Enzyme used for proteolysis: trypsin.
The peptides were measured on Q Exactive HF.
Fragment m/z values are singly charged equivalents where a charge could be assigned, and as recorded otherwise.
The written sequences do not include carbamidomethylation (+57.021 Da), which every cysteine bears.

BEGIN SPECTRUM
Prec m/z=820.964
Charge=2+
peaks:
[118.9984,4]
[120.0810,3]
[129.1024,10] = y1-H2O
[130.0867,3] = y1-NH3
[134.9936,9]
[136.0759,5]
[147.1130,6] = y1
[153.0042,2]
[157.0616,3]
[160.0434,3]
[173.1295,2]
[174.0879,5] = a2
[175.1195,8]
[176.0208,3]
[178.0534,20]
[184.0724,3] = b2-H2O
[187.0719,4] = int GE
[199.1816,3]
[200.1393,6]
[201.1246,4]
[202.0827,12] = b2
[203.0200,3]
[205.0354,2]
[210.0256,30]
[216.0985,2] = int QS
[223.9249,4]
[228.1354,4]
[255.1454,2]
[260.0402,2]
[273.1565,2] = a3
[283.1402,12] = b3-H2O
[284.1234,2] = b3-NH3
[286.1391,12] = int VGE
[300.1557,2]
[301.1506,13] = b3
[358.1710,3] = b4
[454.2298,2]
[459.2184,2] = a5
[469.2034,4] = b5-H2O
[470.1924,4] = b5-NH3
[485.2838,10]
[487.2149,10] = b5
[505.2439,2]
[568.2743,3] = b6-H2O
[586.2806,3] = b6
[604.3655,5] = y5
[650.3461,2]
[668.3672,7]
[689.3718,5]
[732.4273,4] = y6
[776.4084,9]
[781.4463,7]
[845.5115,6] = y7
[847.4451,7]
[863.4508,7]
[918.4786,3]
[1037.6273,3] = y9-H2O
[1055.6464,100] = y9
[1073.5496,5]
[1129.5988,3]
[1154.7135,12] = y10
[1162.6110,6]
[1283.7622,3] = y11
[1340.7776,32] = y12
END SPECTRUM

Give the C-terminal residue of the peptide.
Lysine [K].

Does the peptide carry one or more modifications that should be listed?
No modifications to list.

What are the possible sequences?
NSVGEVPILQSEIKK
P(correct): 99%
Other candidates: nothing close

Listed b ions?
b2, b3, b4, b5 and b6.